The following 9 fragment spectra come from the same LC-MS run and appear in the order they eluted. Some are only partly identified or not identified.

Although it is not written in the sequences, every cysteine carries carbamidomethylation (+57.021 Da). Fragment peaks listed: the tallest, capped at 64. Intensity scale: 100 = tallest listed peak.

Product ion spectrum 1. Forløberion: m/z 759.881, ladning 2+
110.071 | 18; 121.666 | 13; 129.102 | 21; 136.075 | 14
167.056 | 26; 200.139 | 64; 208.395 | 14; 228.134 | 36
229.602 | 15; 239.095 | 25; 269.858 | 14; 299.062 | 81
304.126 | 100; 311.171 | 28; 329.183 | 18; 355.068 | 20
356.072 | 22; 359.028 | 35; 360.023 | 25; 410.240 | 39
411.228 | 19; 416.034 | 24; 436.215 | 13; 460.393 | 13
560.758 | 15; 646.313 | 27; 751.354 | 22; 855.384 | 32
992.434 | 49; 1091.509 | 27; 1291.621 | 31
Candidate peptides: none found

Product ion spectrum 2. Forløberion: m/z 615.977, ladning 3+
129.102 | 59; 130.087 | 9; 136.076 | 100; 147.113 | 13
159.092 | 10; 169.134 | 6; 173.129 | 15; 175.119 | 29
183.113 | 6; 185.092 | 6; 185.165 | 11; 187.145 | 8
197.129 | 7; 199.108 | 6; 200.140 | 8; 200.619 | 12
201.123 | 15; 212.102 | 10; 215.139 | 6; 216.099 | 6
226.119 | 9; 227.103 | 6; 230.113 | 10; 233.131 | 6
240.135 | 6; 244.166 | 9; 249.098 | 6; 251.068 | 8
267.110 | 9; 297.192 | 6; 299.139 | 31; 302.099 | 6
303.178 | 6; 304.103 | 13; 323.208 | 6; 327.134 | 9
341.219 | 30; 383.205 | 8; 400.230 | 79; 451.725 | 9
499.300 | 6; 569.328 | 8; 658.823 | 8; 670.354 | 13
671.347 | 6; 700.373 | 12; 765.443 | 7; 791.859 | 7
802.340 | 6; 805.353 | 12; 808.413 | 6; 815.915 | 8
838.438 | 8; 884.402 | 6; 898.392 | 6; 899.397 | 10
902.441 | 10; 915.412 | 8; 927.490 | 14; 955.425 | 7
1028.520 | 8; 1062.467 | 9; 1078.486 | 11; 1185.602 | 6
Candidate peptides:
  GATITVNCTGSLNTNPPK with an M+1 precursor | probable
What each peak is:
129.102	y1-H2O
130.087	y1-NH3
147.113	y1
212.102	b3-H2O
230.113	b3
244.166	y2
323.208	y3-H2O
341.219	y3
670.354	y6
808.413	y15++
927.490	y9

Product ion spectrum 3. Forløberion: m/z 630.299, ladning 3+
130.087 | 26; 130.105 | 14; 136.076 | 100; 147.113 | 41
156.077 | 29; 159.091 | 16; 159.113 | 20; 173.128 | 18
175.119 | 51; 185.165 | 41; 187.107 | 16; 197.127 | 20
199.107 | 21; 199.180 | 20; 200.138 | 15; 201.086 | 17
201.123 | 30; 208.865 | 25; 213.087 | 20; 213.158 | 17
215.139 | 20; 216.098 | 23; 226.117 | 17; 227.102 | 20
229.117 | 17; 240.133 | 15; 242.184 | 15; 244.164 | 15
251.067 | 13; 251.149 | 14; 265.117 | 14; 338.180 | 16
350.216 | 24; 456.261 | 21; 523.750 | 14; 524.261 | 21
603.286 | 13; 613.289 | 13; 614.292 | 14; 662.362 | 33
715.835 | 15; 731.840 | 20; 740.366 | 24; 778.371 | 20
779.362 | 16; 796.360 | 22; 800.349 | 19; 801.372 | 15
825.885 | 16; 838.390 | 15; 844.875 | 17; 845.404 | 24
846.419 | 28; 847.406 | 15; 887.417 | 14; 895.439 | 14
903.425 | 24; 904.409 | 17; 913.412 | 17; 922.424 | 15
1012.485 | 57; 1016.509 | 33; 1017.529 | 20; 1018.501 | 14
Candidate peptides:
  VQSSSVQLDSNEEFYR with an M+1 precursor | unlikely
What each peak is:
136.076	Imm-Y
175.119	y1
200.138	a2
338.180	y2
614.292	y4

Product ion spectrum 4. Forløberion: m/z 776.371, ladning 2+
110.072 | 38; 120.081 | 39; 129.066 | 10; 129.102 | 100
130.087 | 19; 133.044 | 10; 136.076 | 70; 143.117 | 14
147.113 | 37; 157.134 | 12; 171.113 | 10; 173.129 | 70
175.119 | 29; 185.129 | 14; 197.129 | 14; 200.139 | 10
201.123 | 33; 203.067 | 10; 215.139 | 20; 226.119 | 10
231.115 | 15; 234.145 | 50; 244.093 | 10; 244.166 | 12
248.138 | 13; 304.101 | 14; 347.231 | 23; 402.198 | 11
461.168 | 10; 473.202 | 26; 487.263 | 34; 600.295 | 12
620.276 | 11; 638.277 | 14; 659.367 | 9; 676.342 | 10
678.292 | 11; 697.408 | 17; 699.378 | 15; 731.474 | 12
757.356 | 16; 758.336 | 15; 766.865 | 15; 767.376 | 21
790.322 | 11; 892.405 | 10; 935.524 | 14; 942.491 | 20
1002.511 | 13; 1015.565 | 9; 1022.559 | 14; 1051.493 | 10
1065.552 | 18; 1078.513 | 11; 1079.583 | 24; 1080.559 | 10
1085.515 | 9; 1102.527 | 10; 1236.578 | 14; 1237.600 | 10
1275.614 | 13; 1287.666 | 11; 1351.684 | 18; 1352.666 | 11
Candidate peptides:
  QFSDADEVQAELAK with an M+1 precursor | likely
What each peak is:
120.081	Imm-F
129.102	y1-H2O
130.087	y1-NH3
147.113	y1
200.139	y2-H2O
201.123	y2-NH3
248.138	a2
461.168	b4-NH3
659.367	y6
766.865	parent-H2O++
1002.511	y9
1275.614	y12

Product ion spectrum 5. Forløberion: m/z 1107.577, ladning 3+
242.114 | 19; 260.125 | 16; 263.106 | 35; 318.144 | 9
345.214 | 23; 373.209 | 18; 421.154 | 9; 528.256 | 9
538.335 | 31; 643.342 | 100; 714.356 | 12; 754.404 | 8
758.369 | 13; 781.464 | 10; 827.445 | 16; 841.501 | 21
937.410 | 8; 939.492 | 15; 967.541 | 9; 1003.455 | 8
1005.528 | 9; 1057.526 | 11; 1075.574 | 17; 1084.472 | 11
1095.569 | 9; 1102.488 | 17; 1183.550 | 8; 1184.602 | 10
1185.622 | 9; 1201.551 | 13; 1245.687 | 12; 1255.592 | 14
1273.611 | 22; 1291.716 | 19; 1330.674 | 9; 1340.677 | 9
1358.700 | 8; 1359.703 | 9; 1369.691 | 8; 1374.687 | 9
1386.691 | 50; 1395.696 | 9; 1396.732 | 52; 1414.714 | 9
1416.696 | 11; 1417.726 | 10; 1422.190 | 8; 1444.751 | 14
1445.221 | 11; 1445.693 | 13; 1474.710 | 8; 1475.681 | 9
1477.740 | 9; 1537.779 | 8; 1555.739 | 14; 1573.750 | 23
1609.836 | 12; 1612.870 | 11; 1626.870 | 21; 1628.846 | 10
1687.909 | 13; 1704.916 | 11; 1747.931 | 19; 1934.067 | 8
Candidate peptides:
  HGFSVSVITESEIPKVNVPDSILLDPGDNIK with an M+1 precursor | probable
What each peak is:
373.209	internal SVSV
528.256	b5
538.335	internal PKVNV
643.342	y6
714.356	b7
758.369	y7
827.445	b8
967.541	y18++
1057.526	b10
1255.592	b12-H2O
1273.611	b12
1358.700	a13
1359.703	a13 isotope
1386.691	b13
1396.732	y13
1609.836	y15
1934.067	y18

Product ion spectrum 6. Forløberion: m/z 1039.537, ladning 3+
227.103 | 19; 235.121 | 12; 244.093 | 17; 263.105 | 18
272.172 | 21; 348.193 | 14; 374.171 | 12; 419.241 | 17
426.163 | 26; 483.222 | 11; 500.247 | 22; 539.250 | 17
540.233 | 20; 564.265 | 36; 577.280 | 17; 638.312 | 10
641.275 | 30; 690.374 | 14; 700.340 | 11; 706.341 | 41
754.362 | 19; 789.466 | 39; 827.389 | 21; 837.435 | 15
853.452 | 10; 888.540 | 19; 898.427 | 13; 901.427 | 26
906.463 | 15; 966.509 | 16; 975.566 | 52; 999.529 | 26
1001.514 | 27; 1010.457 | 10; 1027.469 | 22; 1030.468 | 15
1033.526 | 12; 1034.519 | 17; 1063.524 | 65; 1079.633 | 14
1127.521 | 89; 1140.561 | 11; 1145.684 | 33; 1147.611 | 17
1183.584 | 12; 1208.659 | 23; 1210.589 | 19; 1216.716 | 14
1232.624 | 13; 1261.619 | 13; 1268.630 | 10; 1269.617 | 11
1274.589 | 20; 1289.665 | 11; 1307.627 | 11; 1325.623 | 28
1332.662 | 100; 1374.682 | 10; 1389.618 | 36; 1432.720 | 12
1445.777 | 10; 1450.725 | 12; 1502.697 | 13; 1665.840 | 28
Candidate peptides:
  FDYLIVATGHFSVPHVPSFPGIEEFPGR with an M+1 precursor | likely
What each peak is:
263.105	b2
426.163	b3
539.250	b4
1001.514	y9
1033.526	parent-NH3+++
1232.624	y23++
1332.662	y12
1432.720	b13-H2O
1450.725	b13
1665.840	y15

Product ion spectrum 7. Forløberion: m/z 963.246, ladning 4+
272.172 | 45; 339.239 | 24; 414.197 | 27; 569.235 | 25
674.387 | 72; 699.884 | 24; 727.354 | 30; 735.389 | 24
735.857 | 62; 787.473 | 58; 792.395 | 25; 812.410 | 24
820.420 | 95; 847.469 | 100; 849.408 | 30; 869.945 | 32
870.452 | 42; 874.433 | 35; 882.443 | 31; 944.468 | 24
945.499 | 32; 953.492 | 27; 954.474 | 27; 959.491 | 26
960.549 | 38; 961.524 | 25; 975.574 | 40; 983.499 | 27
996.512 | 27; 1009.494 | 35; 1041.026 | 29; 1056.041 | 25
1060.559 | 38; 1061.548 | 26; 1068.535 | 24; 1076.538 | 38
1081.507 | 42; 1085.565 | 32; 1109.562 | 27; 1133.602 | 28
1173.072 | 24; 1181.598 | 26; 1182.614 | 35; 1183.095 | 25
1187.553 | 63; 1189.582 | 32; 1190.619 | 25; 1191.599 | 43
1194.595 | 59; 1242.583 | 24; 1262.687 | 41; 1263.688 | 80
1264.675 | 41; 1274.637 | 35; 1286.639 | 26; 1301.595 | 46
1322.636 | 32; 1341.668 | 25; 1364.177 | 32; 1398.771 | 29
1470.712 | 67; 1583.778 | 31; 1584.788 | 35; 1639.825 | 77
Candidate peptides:
  SFLQNHPQEIFEIIADNLVPLKNPTDDENQQLK with an M+2 precursor | probable
What each peak is:
339.239	internal PLK
414.197	internal IADN
727.354	b6
735.857	b12++
792.395	b13++
820.420	y14++
869.945	y15++
870.452	y15++ isotope
874.433	y7
983.499	y17++
1041.026	y18++
1076.538	y19++
1081.507	b9
1187.553	y10
1194.595	b10
1301.595	y11
1341.668	b11
1470.712	b12
1583.778	b13
1584.788	b13 isotope
1639.825	y14

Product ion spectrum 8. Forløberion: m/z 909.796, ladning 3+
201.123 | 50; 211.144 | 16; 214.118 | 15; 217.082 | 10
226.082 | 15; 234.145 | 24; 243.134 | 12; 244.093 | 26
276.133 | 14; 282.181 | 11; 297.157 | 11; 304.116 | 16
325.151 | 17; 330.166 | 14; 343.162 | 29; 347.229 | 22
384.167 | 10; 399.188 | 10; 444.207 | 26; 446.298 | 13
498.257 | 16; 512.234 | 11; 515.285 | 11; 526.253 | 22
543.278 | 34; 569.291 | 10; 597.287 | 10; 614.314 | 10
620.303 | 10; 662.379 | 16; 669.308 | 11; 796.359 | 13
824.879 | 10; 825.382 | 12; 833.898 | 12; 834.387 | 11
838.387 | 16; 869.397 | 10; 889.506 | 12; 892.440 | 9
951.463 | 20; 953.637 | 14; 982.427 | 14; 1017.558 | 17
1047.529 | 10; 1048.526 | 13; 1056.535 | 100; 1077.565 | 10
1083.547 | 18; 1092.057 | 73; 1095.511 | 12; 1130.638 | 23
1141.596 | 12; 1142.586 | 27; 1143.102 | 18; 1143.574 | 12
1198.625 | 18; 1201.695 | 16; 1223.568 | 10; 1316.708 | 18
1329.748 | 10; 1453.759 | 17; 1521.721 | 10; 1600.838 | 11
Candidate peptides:
  SLENVAPLADDFHDALQNLSEVISK with an M+2 precursor | confident
What each peak is:
201.123	b2
211.144	internal PL
214.118	internal NV
217.082	internal SE
226.082	internal EN-H2O
234.145	y2
243.134	internal LE
244.093	internal EN
282.181	internal APL
325.151	internal ENV-H2O
330.166	b3
343.162	internal ENV
347.229	y3
444.207	b4
446.298	y4
512.234	internal PLADD
515.285	a5
526.253	b5-NH3
543.278	b5
597.287	b6-NH3
614.314	b6
662.379	y6
889.506	y8
951.463	y17++
1017.558	y9
1047.529	y19-H2O++
1056.535	y19++
1083.547	y20-NH3++
1092.057	y20++
1130.638	y10
1141.596	y21++
1198.625	y22++
1201.695	y11
1316.708	y12
1453.759	y13
1600.838	y14

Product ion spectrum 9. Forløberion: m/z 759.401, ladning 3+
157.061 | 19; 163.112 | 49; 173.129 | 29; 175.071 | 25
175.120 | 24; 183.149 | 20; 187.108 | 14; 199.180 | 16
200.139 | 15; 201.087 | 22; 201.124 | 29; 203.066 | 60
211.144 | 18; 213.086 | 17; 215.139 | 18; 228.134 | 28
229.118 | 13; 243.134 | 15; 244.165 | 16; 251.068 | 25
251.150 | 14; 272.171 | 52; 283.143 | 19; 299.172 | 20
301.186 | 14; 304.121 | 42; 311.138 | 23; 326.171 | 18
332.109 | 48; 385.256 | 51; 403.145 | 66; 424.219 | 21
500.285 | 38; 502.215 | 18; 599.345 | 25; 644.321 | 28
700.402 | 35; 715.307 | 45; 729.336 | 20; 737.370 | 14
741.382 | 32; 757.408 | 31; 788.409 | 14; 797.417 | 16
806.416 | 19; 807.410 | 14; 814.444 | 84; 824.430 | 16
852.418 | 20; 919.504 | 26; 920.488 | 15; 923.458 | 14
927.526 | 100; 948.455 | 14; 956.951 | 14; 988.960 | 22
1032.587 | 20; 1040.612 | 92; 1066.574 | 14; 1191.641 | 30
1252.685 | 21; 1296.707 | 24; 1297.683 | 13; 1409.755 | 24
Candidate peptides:
  RYFPLELLYNILDGM[+15.9949]SSVK with an M+2 precursor | unlikely
What each peak is:
788.409	b6-H2O
806.416	b6
852.418	y8
919.504	b7
948.455	y9-NH3
1032.587	b8

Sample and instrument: This sample is of Pocillopora acuta origin. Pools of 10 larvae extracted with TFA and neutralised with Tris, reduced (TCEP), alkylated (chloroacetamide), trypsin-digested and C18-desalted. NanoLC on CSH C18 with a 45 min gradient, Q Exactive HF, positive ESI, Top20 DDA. Experimental condition: material: whole larvae (pool of 10); time: stage 4 settler. Peptides were generated by digestion with trypsin. Tandem mass spectra were obtained on Q Exactive HF by means of HCD fragmentation.